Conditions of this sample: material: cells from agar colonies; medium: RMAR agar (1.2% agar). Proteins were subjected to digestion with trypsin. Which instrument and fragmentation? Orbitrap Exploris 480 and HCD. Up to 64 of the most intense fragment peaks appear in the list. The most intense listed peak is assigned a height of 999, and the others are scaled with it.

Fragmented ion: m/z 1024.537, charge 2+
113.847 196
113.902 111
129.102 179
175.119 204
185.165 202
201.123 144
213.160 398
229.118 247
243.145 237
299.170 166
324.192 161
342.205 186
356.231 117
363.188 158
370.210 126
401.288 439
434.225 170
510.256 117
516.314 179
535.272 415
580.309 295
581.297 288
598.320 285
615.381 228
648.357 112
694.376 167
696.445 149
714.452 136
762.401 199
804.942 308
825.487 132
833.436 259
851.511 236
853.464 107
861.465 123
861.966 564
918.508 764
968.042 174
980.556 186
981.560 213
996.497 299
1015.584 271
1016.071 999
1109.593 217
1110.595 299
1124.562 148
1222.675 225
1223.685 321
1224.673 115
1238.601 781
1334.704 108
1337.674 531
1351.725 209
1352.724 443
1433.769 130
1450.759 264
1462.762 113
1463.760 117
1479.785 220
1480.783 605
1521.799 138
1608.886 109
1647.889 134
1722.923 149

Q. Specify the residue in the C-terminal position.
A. Lysine, K.

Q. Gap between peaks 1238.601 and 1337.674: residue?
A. The step is 99.073; valine (V) has residue mass 99.068 and matches it.

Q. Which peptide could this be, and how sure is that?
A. EVLANALVNQYANITASEK (almost certain)

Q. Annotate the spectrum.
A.
ion	m/z
y3	363.19
y4	434.23
y5	535.27
y6	648.36
y7	762.40
y8	833.44
y9	996.50
y10	1124.56
y11	1238.60
y12	1337.67
y13	1450.76
y14	1521.80
b2	229.12
b3	342.21
b6	598.32
y1-H2O	129.10
b3-H2O	324.19
b5-NH3	510.26
b6-H2O	580.31
b6-NH3	581.30
b7-NH3	694.38
a2	201.12
internal LAN	299.17
internal LANA	370.21
Likely also present: IVINKQELEEHVVDLLR, charge 2, m/z 1024.09; its peaks: y1 175.12, b2 213.16, y3 401.29, y4 516.31, y5 615.38, b6 696.45, y6 714.45, b7 825.49, y7 851.51, y8 980.56, y9 1109.59, y10 1222.68, y11 1351.73, y12 1479.79